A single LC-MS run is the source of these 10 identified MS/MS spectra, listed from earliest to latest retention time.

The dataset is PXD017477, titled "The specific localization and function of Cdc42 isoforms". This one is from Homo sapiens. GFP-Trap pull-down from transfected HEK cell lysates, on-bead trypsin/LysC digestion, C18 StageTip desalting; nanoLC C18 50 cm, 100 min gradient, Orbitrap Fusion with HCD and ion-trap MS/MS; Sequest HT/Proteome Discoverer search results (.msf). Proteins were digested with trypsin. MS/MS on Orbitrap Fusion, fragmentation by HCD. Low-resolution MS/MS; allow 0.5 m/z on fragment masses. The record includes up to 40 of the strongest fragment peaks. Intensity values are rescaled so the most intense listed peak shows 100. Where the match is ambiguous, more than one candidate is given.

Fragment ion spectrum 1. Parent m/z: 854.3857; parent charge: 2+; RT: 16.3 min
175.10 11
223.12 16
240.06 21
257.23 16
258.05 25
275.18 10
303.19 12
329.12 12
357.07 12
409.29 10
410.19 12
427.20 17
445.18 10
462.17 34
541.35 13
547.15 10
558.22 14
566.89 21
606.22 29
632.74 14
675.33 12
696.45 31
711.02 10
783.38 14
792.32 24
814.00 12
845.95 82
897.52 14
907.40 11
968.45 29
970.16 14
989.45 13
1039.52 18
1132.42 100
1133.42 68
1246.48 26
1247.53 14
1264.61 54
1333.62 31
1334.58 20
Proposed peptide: TSSVSNPQDSVGSPCSR (0.90)
Peaks accounted for:
y1: 175.10
b3-H2O: 258.05
b4-H2O: 357.07
y4 or b5: 462.17
b6-H2O: 558.22
y11++: 566.89
y6: 606.22
b8-H2O: 783.38
y8: 792.32
y9: 907.40
y11: 1132.42
y11 isotope: 1133.42
y12 or b13: 1246.48
y13: 1333.62
y13 isotope: 1334.58

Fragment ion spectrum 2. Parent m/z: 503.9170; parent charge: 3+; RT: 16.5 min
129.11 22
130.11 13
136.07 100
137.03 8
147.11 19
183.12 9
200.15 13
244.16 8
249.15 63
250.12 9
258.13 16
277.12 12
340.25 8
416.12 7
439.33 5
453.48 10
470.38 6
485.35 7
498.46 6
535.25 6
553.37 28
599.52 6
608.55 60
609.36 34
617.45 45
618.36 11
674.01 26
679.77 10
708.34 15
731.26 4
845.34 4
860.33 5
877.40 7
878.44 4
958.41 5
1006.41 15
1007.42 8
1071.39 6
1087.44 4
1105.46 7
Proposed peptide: YLQVECDRQVEK (0.90)
Peaks accounted for:
y1-H2O: 129.11
imm Y: 136.07
y1: 147.11
a2: 249.15
y2-H2O: 258.13
b2: 277.12
y7++: 439.33
y4-H2O: 485.35
y9++: 553.37
y10++: 617.45
y11++: 674.01
a6: 708.34
y7-NH3: 860.33
y7: 877.40
y7 isotope: 878.44
y8: 1006.41
y9-H2O: 1087.44
y9: 1105.46

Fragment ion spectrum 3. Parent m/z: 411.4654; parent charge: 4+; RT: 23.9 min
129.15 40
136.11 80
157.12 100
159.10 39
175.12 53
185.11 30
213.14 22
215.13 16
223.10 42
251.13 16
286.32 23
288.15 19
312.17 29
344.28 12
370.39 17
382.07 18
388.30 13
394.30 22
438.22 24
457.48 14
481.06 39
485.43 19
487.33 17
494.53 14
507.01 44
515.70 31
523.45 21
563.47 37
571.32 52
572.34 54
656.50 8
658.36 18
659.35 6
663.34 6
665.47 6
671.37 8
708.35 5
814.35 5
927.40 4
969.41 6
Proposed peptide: ALEWLGADRNEGRR (0.99)
Cleavages seen: 9 of 13; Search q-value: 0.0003
Peaks accounted for:
a2 or y1-H2O: 157.12
imm W: 159.10
y1: 175.12
b2: 185.11
a3: 286.32
y9+++: 344.28
y10+++: 382.07
y3: 388.30
y6++: 394.30
y8++: 487.33
b9++: 507.01
y9++: 515.70
y10-H2O++ or b10++: 563.47
y10++: 572.34
y11-H2O++: 656.50
y11++: 665.47

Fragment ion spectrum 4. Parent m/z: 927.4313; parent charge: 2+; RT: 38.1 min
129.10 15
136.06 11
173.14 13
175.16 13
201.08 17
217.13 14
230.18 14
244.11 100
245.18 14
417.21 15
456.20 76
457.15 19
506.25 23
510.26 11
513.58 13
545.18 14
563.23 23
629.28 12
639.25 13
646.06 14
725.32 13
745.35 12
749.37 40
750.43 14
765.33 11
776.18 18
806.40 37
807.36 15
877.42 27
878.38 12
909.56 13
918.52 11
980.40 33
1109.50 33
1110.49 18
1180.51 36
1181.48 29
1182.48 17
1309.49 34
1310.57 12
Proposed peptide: VTDTQEAECAGPPVPDPK (0.90)
Peaks accounted for:
y1-H2O: 129.10
a2: 173.14
b2: 201.08
y2: 244.11
b4: 417.21
y4: 456.20
y4 isotope: 457.15
b5: 545.18
b7: 745.35
y7: 749.37
y7 isotope: 750.43
y8: 806.40
y8 isotope: 807.36
y9: 877.42
y9 isotope: 878.38
precursor-H2O++: 918.52
y10: 980.40
y11: 1109.50
y11 isotope: 1110.49
y12: 1180.51
y12 isotope: 1181.48
y13: 1309.49
y13 isotope: 1310.57

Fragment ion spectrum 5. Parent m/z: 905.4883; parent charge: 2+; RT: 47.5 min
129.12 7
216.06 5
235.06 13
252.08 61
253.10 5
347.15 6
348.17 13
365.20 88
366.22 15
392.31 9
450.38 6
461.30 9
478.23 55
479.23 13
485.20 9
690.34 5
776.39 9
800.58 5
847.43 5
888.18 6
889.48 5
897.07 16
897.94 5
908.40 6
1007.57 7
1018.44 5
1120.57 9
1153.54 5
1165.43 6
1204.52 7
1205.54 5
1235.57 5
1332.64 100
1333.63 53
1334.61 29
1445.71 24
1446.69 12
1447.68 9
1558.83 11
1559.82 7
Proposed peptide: NHLLPDIVTCVQSSRK (0.90)
Peaks accounted for:
y1-H2O: 129.12
b2-NH3: 235.06
b2: 252.08
b3-H2O: 347.15
b3-NH3: 348.17
b3: 365.20
b3 isotope: 366.22
a4: 450.38
b4-NH3: 461.30
b4: 478.23
b4 isotope: 479.23
b6: 690.34
y8: 908.40
y9: 1007.57
y10: 1120.57
y11: 1235.57
y12: 1332.64
y13: 1445.71
y13 isotope: 1446.69
y14: 1558.83
y14 isotope: 1559.82

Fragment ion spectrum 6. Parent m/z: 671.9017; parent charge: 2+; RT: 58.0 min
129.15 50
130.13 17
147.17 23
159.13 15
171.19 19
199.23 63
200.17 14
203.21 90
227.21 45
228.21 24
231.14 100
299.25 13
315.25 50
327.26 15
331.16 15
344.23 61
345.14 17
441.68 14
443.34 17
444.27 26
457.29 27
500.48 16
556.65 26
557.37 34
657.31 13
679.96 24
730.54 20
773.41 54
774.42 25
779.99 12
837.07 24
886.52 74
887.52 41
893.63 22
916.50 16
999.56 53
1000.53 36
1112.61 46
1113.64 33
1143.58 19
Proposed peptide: MVILLCNLKPAK (0.90)
Peaks accounted for:
y1-H2O: 129.15
y1: 147.17
a2: 203.21
b2: 231.14
y3: 315.25
b3: 344.23
y4: 443.34
b4: 457.29
y9++: 500.48
y7: 773.41
y7 isotope: 774.42
y8: 886.52
y8 isotope: 887.52
y9: 999.56
y9 isotope: 1000.53
y10: 1112.61
y10 isotope: 1113.64

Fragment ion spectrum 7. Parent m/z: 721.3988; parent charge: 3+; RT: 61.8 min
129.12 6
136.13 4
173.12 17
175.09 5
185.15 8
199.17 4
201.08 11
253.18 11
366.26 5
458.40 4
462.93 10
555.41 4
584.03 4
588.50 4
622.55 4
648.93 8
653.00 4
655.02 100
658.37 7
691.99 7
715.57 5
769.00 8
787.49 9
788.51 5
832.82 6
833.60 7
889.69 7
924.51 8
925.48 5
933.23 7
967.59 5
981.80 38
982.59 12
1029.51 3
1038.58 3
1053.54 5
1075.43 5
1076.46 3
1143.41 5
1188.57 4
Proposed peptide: AEPSLKEQILEHESLGLLR (0.99)
Cleavages seen: 12 of 18; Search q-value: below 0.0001
Peaks accounted for:
a2: 173.12
y1: 175.09
b2: 201.08
y4: 458.40
y8++: 462.93
b10++: 555.41
y10++: 584.03
y17+++: 655.02
y6: 658.37
precursor-H2O+++: 715.57
y13++: 769.00
y7: 787.49
y7 isotope: 788.51
y14++: 832.82
y15++: 889.69
y8: 924.51
y8 isotope: 925.48
y16++: 933.23
y17++: 981.80
y9: 1053.54

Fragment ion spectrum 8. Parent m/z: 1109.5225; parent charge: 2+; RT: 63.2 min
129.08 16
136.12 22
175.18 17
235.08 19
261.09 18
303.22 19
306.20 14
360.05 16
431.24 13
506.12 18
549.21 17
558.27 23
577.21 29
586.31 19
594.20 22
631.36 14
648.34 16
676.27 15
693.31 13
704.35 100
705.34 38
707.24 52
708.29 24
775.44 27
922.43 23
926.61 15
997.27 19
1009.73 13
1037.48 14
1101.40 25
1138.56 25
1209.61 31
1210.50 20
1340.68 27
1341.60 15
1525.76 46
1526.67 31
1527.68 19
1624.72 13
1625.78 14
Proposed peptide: YAACNAVGQMATDFAPGFQKK (0.90)
Peaks accounted for:
y1-H2O: 129.08
b2: 235.08
b3: 306.20
b5-NH3: 506.12
b6-NH3: 577.21
b6: 594.20
b7-NH3: 676.27
b7: 693.31
y6: 704.35
y6 isotope: 705.34
y7: 775.44
y8: 922.43
y9: 1037.48
y10: 1138.56
y11: 1209.61
y11 isotope: 1210.50
y12: 1340.68
y12 isotope: 1341.60
y14: 1525.76
y14 isotope: 1526.67
y15: 1624.72
y15 isotope: 1625.78

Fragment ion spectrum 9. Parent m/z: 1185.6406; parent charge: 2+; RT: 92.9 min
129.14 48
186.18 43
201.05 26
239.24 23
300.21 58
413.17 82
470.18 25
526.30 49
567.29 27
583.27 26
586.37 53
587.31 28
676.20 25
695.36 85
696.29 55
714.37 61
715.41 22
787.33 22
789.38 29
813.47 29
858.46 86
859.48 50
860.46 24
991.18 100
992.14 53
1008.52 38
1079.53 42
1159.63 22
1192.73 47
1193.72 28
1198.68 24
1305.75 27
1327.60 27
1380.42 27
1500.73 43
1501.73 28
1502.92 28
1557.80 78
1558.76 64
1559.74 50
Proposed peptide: AEVLISTVGPEDCVVPFLTRPK (0.90)
Peaks accounted for:
y1-H2O: 129.14
b2: 201.05
b3: 300.21
b4: 413.17
b5: 526.30
b7: 714.37
b7 isotope: 715.41
b8: 813.47
y7: 858.46
y7 isotope: 859.48
y10: 1159.63
y13: 1500.73
y13 isotope: 1501.73
y14: 1557.80
y14 isotope: 1558.76

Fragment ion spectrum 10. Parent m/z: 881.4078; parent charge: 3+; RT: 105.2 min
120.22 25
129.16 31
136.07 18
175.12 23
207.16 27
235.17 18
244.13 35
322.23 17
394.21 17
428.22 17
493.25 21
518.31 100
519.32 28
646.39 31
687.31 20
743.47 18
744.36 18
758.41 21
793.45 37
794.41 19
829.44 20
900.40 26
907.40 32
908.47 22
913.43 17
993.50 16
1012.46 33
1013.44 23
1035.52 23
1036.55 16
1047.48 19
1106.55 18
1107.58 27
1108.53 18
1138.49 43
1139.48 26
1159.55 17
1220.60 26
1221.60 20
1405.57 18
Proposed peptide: SFEEKYEVFMDVCQNFQPVFR (0.90)
Peaks accounted for:
imm F: 120.22
imm Y: 136.07
y1: 175.12
a2: 207.16
b2: 235.17
y2: 322.23
b4: 493.25
y4: 518.31
y4 isotope: 519.32
y5: 646.39
y6: 793.45
y6 isotope: 794.41
y7: 907.40
y7 isotope: 908.47
b7: 913.43
b8: 1012.46
b8 isotope: 1013.44
y8: 1035.52
y8 isotope: 1036.55
y9: 1138.49
y9 isotope: 1139.48
b9: 1159.55
y10-NH3: 1220.60
y10-NH3 isotope: 1221.60
b11: 1405.57